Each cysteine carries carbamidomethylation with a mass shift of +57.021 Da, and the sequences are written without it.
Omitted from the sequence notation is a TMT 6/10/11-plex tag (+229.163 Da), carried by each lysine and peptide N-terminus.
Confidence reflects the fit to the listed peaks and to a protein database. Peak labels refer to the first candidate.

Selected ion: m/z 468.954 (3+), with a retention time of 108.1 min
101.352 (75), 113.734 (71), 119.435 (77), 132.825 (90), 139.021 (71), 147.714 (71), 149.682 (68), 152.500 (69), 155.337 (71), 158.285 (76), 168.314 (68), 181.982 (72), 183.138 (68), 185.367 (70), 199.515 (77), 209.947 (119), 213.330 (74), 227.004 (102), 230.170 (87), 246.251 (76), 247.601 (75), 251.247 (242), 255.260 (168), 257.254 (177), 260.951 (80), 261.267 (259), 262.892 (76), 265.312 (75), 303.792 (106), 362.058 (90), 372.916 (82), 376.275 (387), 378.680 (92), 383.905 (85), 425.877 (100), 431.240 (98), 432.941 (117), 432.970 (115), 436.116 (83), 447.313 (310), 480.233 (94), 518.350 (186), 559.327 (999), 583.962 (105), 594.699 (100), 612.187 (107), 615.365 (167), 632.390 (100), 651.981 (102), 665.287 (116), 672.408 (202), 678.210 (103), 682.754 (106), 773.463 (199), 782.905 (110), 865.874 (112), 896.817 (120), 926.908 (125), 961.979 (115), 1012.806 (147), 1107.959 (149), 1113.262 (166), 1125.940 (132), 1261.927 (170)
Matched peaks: 230.170: intact tag; 376.275: y1; 447.313: y2; 518.350: y3; 559.327: b3; 615.365: y4-NH3; 632.390: y4; 672.408: b4; 773.463: b5
Possible identities:
* TLDLTNAAK - 99%
Modified residues: only the fixed ones
Monoisotopic mass: 1403.8390 Da
Protein: Tubulin polymerization-promoting protein family member 3 (MGAL_10B070910, A0A8B6EIH5)
Position in protein: 69-77
Taxon: Mytilus galloprovincialis
Neutral mass: 1403.840 Da

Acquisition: Sample source (organism): Mytilus galloprovincialis. The sample: run type: fraction series; material: gills; mixed conditions: control, solvent control (acetone) and TDCPP 10 µg/L at 7 and 28 days; extract: high pH reversed-phase peptide fraction; fraction: fraction 5. Enzymatic digestion was performed using trypsin. Mass spectrometer used: LTQ Orbitrap Elite.